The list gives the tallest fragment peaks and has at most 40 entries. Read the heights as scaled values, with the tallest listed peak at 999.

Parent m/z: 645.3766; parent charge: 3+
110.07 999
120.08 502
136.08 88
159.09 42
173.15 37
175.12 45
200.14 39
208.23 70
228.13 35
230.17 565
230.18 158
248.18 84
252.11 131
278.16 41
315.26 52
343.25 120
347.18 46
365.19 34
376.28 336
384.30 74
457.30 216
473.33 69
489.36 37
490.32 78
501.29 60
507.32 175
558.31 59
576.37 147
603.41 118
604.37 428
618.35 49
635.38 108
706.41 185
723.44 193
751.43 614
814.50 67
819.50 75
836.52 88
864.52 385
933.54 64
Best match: (tmt)-LNFFIHNLAQMK(tmt) (99%)
Modifications: a TMT 6/10/11-plex tag on the N-terminus and a TMT 6/10/11-plex tag on K12; Formula: C85[13C]8H146N20[15N]2O20S; Backbone bonds with an ion: 11 of 11; Observed mass: 1933.108 Da
Ions assigned: 110.07: immonium H, 120.08: immonium F, 200.14: NL-28 internal, 228.13: NL internal, 230.17: tag ion, 252.11: HN internal, 315.26: a1, 343.25: b1, 365.19: IHN internal, 376.28: y1, 457.30: b2, 501.29: b6^2+, 507.32: y2, 558.31: b7^2+, 576.37: a3, 604.37: b3, 618.35: y3-17, 635.38: y3, 706.41: y4, 723.44: a4, 751.43: b4, 819.50: y5, 836.52: a5, 864.52: b5, 933.54: y6

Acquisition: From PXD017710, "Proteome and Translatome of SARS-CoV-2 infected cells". This sample is of Homo sapiens origin. Recorded for this sample: run type: fraction series; material: cells; fraction: 8. The proteins had been digested by trypsin. Recorded with HCD fragmentation (instrument: Q Exactive HF).